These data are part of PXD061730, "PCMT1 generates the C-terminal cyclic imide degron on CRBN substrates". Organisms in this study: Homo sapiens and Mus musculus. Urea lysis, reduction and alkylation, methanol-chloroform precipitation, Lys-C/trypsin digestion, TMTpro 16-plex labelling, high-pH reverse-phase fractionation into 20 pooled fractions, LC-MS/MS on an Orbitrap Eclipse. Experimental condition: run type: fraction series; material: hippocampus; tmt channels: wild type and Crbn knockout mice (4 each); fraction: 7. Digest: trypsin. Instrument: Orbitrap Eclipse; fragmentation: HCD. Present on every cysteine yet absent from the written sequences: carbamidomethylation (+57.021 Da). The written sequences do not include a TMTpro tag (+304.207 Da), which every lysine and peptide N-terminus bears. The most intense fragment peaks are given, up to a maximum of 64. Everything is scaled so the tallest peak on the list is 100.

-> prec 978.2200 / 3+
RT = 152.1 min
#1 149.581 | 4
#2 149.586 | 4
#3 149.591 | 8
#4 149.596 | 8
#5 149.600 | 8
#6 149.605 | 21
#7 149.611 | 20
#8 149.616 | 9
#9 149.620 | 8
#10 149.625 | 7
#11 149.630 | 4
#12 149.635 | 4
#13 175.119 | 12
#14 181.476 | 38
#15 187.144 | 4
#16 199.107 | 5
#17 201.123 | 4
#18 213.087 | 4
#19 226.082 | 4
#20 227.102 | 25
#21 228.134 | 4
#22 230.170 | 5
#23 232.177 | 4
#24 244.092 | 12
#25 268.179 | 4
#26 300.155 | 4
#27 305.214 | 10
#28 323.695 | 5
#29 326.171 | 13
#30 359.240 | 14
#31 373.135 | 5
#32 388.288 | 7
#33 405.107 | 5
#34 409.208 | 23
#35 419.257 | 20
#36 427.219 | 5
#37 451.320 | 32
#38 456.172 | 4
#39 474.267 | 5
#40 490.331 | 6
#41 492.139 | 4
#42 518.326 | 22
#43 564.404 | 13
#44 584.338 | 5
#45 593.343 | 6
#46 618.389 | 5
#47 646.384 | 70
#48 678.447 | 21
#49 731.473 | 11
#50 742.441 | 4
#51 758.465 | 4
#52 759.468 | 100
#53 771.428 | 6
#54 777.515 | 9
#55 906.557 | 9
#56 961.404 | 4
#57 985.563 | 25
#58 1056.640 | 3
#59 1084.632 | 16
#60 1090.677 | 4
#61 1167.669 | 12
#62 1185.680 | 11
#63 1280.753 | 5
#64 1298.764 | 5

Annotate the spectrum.
759.468 = b4; 646.384 = b3; 451.320 = y1; 985.563 = b6; 227.102 = PE internal; 518.326 = b2; 678.447 = y3; 419.257 = b1; 1084.632 = b7; 564.404 = y2; 326.171 = PEV internal; 1167.669 = b8-18; 244.092 = NE internal; 731.473 = a4; 1185.680 = b8; 305.214 = cleaved tag; 906.557 = y5; 777.515 = y4; 490.331 = a2; 199.107 = PE-28 internal; 427.219 = PEVT internal; 618.389 = a3; 373.135 = NEE internal; 1298.764 = b9; 1280.753 = b9-18; 201.123 = VT internal; 226.082 = NE-18 internal; 742.441 = b4-17; 1090.677 = y7; 300.155 = AEV internal; 228.134 = VQ internal; 1056.640 = a7

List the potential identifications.
NVQLPEVTINEETALAEVNLK
Match probability: 0.99

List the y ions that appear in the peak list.
y1, y2, y3, y4, y5 and y7.

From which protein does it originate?
Exosome complex component RRP43 (EXOSC8, Q96B26, Homo sapiens), residues 162 to 182; number of other genes with the same peptide: 1.

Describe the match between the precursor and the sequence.
The expected m/z is 978.2211, making the error -1.1 ppm.